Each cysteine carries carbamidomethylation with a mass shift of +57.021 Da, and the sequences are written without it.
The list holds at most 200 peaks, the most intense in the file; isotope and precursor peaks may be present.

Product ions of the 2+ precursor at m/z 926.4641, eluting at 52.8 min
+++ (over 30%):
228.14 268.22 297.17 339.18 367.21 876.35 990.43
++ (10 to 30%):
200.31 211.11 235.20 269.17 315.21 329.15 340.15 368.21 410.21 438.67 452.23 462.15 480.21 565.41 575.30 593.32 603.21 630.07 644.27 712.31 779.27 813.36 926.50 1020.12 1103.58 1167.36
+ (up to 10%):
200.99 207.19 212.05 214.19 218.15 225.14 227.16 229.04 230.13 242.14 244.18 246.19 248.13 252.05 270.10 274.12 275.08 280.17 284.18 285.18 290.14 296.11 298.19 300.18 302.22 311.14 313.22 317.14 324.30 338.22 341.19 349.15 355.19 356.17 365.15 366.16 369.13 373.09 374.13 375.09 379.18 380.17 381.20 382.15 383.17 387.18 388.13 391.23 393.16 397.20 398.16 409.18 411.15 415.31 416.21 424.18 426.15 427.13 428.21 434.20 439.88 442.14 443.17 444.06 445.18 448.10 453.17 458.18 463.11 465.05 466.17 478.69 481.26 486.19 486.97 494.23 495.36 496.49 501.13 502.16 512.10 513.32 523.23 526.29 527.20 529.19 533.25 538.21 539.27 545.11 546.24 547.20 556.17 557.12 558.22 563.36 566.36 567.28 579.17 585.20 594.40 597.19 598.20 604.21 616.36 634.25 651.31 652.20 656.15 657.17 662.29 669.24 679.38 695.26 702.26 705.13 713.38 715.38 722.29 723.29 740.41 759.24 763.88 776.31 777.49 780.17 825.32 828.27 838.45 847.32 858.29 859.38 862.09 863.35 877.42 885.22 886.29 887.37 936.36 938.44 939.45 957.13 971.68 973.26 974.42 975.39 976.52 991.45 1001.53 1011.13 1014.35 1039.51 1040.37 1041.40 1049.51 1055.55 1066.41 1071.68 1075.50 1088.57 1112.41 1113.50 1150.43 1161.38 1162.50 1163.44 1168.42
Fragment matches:
y2 +TK: 248.13
y3 +M: 379.18
y4 +F: 526.29
y6 +DA: 712.31
y9 +TLI: 1039.51
y10 +Q: 1167.36
b3 +LAD: 300.18
b4 +Q: 428.21
b7 +EQQ: 813.36
b4-H2O: 410.21
b5-H2O: 539.27
y3 M+1: 380.17
y6 M+1: 713.38
y9 M+1: 1040.37
y10 M+1: 1168.42
Putative peptide: LADQEQQTLIDAFMTK
Match probability: 0.90
PTMs: none
Formula: C80H130N20O28S
Calculated monoisotopic mass: 1850.9084 Da
Mass error: +2.8 ppm
Matched intensity: 8%
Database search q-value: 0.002

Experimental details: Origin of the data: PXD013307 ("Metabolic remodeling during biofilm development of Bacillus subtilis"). The sample under study is from Bacillus subtilis subsp. subtilis NCIB 3610 = ATCC 6051 = DSM 10. Sample details: strain: NCIB 3610; material: pellicle biofilm cells; time: 32 h. Proteins were digested with trypsin. Ions fragmented via HCD. Fragment masses are of low resolution, good to about 0.5 m/z.